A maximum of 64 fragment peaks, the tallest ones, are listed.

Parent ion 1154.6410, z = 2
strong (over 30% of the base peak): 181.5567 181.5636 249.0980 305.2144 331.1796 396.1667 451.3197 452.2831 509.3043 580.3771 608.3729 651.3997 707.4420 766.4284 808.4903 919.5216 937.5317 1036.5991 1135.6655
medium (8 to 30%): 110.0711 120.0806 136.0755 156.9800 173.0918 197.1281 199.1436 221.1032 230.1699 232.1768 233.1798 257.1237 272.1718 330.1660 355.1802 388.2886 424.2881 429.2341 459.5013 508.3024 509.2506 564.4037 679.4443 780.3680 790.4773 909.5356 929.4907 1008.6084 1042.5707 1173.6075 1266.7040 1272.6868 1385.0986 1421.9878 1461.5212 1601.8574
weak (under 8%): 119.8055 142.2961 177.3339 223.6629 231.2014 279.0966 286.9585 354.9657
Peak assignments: 451.3197 y1 +K(+304.21) | 651.3997 y3 +AE | 766.4284 y4 +D | 929.4907 y5 +Y | 1042.5707 y6 +I | 1173.6075 y7 +M | 1272.6868 y8 +V | 452.2831 b1 +(+304.21)-F | 509.3043 b2 +G | 608.3729 b3 +V | 707.4420 b4 +V | 808.4903 b5 +T | 937.5317 b6 +E | 1036.5991 b7 +V | 1135.6655 b8 +V | 1266.7040 b9 +M | 790.4773 b5-H2O | 919.5216 b6-H2O | 424.2881 a1 | 580.3771 a3 | 679.4443 a4 | 909.5356 a6 | 1008.6084 a7 | 199.1436 internal VV | 279.0966 internal YD | 330.1660 internal VTE | 429.2341 internal VVTE | 120.0806 imm(F) | 136.0755 imm(Y) | 305.2144 cleaved tag
Candidates, best first:
* (+304.21)-FGVVTEVVMIYDAEK(+304.21) - confident
Monoisotopic mass: 2307.2682 Da | Cleavages seen: 13 of 14 | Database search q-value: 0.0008 | Taxon: Homo sapiens | Observed mass: 2307.267 Da | Stretches of unproven order: A13-E14

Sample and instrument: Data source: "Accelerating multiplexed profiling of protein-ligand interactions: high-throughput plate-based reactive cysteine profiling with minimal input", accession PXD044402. This one is from Homo sapiens. Sample conditions: strain: HEK293T; material: cell lysate; extract: DBIA-labelled cysteine peptides, streptavidin enrichment. The protease used was trypsin. Run on Orbitrap Eclipse, fragmented with HCD.